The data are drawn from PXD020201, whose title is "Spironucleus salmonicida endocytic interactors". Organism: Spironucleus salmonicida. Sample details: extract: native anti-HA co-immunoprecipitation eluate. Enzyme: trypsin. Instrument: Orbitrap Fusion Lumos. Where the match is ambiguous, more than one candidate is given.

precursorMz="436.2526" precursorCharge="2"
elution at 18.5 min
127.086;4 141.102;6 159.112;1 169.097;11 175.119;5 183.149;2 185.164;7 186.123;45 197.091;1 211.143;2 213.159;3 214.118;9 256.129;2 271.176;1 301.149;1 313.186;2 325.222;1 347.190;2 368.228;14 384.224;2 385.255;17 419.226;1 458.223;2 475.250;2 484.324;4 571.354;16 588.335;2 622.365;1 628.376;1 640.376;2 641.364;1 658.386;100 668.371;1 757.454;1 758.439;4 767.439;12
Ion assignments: {"y1": 175.12, "int(PI-CO)": 183.15, "a2": 186.12, "b2-NH3": 197.09, "int(PI)": 211.14, "b2": 214.12, "y2-NH3": 271.18, "b3": 301.15, "y3-NH3": 368.23, "y3": 385.26, "y4": 484.32, "y5": 571.35, "y6-H2O": 640.38, "y6-NH3": 641.36, "y6": 658.39, "y7": 757.45}
Call: NVSSVPIR
Probability: 0.99
Modified residues: none; Calculated monoisotopic mass: 870.4923 Da; Precursor error: -1.9 ppm; Matched intensity: 76%; Bonds covered: 6 of 7; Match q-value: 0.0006; Source protein: Dynamin (SS50377_14011, V6LP58); Residues: 125-132; Order not fixed by the main ion series: P6-I7
Probable second peptide in the scan: IVAIQAEK (2+), giving b2 213.16, y3 347.19, y4 475.25, y5 588.34, y7 758.44